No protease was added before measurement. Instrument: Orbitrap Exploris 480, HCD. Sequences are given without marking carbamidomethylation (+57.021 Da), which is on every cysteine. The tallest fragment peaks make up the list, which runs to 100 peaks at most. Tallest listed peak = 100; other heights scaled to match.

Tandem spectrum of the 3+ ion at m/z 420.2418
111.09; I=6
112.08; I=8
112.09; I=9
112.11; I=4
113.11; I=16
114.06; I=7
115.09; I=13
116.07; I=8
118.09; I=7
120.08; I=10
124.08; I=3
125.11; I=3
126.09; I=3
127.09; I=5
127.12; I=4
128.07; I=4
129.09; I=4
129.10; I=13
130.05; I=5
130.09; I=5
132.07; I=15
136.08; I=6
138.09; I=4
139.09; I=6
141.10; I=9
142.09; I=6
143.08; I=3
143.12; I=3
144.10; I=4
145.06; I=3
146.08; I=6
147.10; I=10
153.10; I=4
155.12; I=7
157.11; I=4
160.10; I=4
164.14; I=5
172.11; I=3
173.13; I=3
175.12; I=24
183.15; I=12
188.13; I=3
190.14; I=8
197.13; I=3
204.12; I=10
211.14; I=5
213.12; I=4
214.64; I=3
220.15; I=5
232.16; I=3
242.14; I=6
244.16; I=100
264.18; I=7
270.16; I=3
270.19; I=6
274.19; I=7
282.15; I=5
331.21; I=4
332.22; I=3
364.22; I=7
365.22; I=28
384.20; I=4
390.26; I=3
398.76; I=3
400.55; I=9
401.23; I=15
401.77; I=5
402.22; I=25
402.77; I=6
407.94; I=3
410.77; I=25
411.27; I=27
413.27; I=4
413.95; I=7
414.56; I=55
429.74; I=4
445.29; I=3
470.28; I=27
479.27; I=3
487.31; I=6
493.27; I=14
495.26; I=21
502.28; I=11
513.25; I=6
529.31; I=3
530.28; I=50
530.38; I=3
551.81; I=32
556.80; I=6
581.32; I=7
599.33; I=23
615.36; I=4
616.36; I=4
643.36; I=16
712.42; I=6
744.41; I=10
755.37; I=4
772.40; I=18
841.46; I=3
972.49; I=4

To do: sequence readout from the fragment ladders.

Given a precursor m/z of 420.2418 and a charge of 3+, the neutral mass equals 1257.704 Da.

y ladder as read from the C-terminus, with water plus a proton (19.018) as the base:
y1 175.12: +156.10 = R
y2 274.19: +99.07 = V
y4 487.31: +213.12 = possibly G + R, or N + V (order not shown)
Subtract the last y ion from the whole peptide (MH+): 771.40 = a gap, not read here

Beginning at a proton (1.007), read the b ions from the N-terminus:
b2 270.19: +269.18 = possibly L/I + R (order not shown)
b3 401.23: +131.04 = M
b4 530.28: +129.05 = E
b5 643.36: +113.08 = L/I
b6 772.40: +129.04 = E

Sequence with mass gaps: {269.18}MELE{213.12}VR. I and L are not distinguished.

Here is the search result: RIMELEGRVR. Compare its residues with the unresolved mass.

269.18 = RI (calculated 269.185)
213.12 = GR (calculated 213.123)
Its calculated mass is 1257.698 Da, and the precursor gives 1257.704.

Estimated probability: 99%
Fragment matches: 112.09: immonium R-NH3, 127.09: b2-NH3++, 157.11: y1-H2O, 175.12: y1, 244.16: y4++, 270.19: b2, 274.19: y2, 365.22: y6++, 384.20: b3-NH3, 401.23: b3, 414.56: parent-NH3+++, 429.74: y7++, 470.28: y4-NH3, 487.31: y4, 493.27: b8++, 495.26: y8++, 513.25: b4-NH3, 530.28: b4, 551.81: y9++, 599.33: y5-NH3, 615.36: a5, 643.36: b5, 712.42: y6-NH3, 744.41: a6, 755.37: b6-NH3, 772.40: b6, 841.46: y7-NH3, 972.49: y8-NH3